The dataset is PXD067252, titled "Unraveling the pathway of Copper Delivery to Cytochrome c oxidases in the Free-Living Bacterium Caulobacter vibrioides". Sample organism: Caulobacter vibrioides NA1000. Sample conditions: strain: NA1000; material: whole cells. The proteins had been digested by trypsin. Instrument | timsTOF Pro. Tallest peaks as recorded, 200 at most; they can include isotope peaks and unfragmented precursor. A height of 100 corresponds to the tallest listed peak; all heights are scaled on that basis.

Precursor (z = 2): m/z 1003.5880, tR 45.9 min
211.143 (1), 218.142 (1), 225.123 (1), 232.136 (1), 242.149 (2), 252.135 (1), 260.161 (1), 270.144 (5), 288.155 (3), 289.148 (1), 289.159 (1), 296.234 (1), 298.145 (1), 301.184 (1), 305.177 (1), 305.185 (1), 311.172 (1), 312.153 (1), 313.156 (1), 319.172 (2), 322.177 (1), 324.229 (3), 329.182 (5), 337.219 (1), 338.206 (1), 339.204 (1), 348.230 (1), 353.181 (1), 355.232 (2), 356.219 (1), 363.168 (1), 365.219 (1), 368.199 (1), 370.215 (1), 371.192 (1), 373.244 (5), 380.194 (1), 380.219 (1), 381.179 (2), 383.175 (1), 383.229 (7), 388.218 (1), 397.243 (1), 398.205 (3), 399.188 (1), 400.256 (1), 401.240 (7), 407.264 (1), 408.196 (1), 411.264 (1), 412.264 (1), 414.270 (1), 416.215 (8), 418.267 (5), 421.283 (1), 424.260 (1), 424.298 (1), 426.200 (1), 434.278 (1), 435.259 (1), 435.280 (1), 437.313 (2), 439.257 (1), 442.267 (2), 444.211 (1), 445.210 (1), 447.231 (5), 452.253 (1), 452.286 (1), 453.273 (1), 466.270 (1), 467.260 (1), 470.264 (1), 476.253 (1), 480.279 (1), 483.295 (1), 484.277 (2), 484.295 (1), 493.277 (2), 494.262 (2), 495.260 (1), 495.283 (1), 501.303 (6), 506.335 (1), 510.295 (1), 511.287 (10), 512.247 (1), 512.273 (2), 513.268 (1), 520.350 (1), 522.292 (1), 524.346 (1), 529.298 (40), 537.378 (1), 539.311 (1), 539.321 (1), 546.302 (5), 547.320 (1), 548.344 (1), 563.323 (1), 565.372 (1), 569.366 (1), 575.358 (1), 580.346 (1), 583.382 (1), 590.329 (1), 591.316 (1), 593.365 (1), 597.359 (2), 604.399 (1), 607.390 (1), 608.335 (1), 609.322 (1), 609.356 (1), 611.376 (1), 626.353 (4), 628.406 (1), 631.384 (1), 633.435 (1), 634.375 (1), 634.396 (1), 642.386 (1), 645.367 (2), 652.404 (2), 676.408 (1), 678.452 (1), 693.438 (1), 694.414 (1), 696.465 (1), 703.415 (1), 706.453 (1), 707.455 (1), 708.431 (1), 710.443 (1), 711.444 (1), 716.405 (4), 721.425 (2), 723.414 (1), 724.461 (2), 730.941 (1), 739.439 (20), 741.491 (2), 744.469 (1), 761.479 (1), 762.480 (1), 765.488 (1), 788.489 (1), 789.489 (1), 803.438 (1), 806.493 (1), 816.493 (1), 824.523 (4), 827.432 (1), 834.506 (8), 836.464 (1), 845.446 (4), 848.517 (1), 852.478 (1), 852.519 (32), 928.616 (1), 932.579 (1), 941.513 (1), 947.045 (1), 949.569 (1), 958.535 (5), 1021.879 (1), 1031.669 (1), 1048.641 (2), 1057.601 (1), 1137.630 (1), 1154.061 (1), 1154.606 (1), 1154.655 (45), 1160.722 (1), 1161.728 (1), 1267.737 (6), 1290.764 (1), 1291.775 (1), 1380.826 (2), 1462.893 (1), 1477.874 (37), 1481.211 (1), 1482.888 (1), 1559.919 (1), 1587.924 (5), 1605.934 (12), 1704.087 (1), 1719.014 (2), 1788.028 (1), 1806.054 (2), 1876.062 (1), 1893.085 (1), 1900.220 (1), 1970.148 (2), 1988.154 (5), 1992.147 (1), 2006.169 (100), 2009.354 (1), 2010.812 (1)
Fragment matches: 319.172 -> y3 +SGR | 447.231 -> y4 +Q | 546.302 -> y5 +V | 645.367 -> y6 +V | 716.405 -> y7 +A | 845.446 -> y8 +E | 958.535 -> y9 +L | 1057.601 -> y10 +V | 1154.655 -> y11 +P | 1267.737 -> y12 +L | 634.375 -> y12(2+) | 1380.826 -> y13 +L | 1477.874 -> y14 +P | 1605.934 -> y15 +Q | 1719.014 -> y16 +L | 1806.054 -> y17 +S | 1893.085 -> y18 +S | 947.045 -> y18(2+) | 288.155 -> b3 +LSS | 401.240 -> b4 +L | 529.298 -> b5 +Q | 626.353 -> b6 +P | 739.439 -> b7 +L | 852.519 -> b8 +L | 949.569 -> b9 +P | 1048.641 -> b10 +V | 1290.764 -> b12 +LE | 827.432 -> y8-18 | 941.513 -> y9-17 | 1137.630 -> y11-17 | 1587.924 -> y15-18 | 1788.028 -> y17-18 | 1876.062 -> y18-17 | 270.144 -> b3-18 | 383.229 -> b4-18 | 511.287 -> b5-18 | 512.273 -> b5-17 | 608.335 -> b6-18 | 609.322 -> b6-17 | 721.425 -> b7-18 | 834.506 -> b8-18 | 260.161 -> a3 | 373.244 -> a4 | 501.303 -> a5 | 711.444 -> a7 | 824.523 -> a8 | 2006.169 -> precursor | 211.143 -> int. PL | 242.149 -> int. LQ | 311.172 -> int. SLQ-18 | 324.229 -> int. PLL | 329.182 -> int. SLQ | 339.204 -> int. LQP | 416.215 -> int. SSLQ | 421.283 -> int. PLLP | 439.257 -> int. PVLE | 452.286 -> int. LQPL | 510.295 -> int. PVLEA | 520.350 -> int. PLLPV | 633.435 -> int. PLLPVL | 289.159 -> b3 M+1 | 1291.775 -> b12 M+1
Peptide call: LSSLQPLLPVLEAVVQSGR - almost certain, 99%
Precursor mass error: +2.1 ppm; Share of listed intensity explained: 82%; Bond coverage: 16 of 18; Protein match: Chaperonin GroEL (groEL, B8H163); Location: 227-245; Order not fixed by the main ion series: S17-R19